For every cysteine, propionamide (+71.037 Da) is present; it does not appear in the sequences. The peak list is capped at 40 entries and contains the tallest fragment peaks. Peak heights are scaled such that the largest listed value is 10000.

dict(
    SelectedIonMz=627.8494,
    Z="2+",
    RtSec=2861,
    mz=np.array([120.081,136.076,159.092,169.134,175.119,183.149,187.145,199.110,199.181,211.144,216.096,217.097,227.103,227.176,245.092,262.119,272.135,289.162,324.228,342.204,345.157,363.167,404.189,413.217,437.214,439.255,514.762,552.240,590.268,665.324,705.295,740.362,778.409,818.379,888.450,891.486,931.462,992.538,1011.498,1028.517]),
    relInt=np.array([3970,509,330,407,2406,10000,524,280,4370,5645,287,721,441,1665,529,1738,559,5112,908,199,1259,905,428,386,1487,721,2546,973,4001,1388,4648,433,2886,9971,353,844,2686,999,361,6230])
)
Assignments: 175.119 (y1 +R); 289.162 (y2 +N); 404.189 (y3 +D); 590.268 (y4 +W); 705.295 (y5 +D); 818.379 (y6 +I); 931.462 (y7 +I); 1028.517 (y8 +P); 514.762 (y8++); 227.176 (b2 +IL); 324.228 (b3 +P); 272.135 (y2-NH3); 1011.498 (y8-NH3); 199.181 (a2); 183.149 (internal-LP-CO); 211.144 (internal-LP); 342.204 (internal-IID); 439.255 (internal-PIID); 740.362 (internal-PIIDWD); 159.092 (immonium W)
Top hit: ILPIIDWDNR
Confidence: leaning
Other contenders: LLPIIDWDNR (doubtful)
Neutral mass: 1253.684 Da

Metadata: The protein sample was treated with trypsin for digestion. Mass spectrometer: Q Exactive.